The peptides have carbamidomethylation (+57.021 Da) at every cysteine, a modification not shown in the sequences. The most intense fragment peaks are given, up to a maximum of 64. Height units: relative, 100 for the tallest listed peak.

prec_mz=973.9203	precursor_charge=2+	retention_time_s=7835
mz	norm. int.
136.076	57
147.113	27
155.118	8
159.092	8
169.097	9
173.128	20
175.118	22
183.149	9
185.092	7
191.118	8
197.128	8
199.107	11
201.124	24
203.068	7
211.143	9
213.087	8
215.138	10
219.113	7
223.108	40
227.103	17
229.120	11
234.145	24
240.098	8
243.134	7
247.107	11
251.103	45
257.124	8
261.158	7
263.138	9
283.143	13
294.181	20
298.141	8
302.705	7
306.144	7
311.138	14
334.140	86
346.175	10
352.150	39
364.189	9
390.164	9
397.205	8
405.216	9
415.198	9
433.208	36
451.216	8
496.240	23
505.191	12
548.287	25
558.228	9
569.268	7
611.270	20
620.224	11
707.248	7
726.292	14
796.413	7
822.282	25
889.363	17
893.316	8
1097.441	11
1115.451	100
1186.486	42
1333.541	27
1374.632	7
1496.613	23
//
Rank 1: SYTVYFAPEYDDSDFK
Certainty: confident, 99%
Also possible: none
Elemental formula: C91H119N17O31
Theoretical neutral mass: 1945.8258 Da
Error: +0.1 ppm
Explained intensity: 74%
Observed mass: 1945.826 Da
Peaks accounted for:
* 147.113 = y(1)
* 294.181 = y(2)
* 496.240 = y(4)
* 611.270 = y(5)
* 726.292 = y(6)
* 889.363 = y(7)
* 1115.451 = y(9)
* 558.228 = y(9)(2+)
* 1186.486 = y(10)
* 1333.541 = y(11)
* 1496.613 = y(12)
* 251.103 = b(2)
* 352.150 = b(3)
* 451.216 = b(4)
* 1097.441 = y(9)-H2O
* 334.140 = b(3)-H2O
* 433.208 = b(4)-H2O
* 223.108 = a(2)
* 169.097 = int. AP
* 173.128 = int. TV-CO
* 191.118 = int. FA-CO
* 199.107 = int. PE-CO
* 201.124 = int. TV
* 203.068 = int. DS
* 219.113 = int. FA
* 227.103 = int. PE
* 263.138 = int. VY
* 283.143 = int. YF-CO
* 298.141 = int. APE
* 311.138 = int. YF
* 346.175 = int. YTV-H2O
* 364.189 = int. YTV
* 390.164 = int. PEY
* 505.191 = int. PEYD
* 707.248 = int. PEYDDS
* 136.076 = imm. Y

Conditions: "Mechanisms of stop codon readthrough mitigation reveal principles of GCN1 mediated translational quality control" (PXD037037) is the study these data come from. Organisms in this study: Caenorhabditis elegans and Homo sapiens. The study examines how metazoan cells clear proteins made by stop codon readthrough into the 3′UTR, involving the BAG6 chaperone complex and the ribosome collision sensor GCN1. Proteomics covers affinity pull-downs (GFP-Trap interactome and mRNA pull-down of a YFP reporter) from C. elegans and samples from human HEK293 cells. The protease used was trypsin. Data were collected with HCD fragmentation on Q Exactive HF.